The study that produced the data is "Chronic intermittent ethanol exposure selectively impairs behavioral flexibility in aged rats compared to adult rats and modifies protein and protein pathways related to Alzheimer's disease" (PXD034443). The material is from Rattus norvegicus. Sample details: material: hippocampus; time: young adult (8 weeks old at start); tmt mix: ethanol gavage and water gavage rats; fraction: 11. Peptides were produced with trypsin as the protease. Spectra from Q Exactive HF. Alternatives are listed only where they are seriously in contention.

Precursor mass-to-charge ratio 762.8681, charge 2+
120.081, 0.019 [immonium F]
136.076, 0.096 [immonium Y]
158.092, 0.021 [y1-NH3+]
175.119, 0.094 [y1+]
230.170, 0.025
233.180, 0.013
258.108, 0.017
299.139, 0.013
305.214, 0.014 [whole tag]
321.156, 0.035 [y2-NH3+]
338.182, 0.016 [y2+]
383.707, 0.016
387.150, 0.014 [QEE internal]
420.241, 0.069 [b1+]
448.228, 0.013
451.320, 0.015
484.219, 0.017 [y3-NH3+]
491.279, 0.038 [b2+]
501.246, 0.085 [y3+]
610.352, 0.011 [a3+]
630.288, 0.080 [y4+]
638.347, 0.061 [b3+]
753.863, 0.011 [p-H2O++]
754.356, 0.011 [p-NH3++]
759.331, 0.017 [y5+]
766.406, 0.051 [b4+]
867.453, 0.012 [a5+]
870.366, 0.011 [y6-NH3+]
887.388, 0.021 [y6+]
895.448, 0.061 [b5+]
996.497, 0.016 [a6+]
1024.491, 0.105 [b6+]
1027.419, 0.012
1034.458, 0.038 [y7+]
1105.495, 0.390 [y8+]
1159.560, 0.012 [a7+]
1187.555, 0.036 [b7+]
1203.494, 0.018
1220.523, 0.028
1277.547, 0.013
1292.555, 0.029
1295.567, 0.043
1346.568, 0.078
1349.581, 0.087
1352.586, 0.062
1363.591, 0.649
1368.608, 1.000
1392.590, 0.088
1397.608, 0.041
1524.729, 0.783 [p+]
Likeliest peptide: [TMTpro]-DAFQEEYYR
Conf.: 99%
Modifications: a TMTpro tag on the N-terminus
Molecular formula: C63[13C]7H98N14[15N]2O22
Mass error: -0.0 ppm
From protein: 1-acyl-sn-glycerol-3-phosphate acyltransferase delta (Agpat4, Q924S1)
Protein's organism: Rattus norvegicus
Observed mass: 1523.722 Da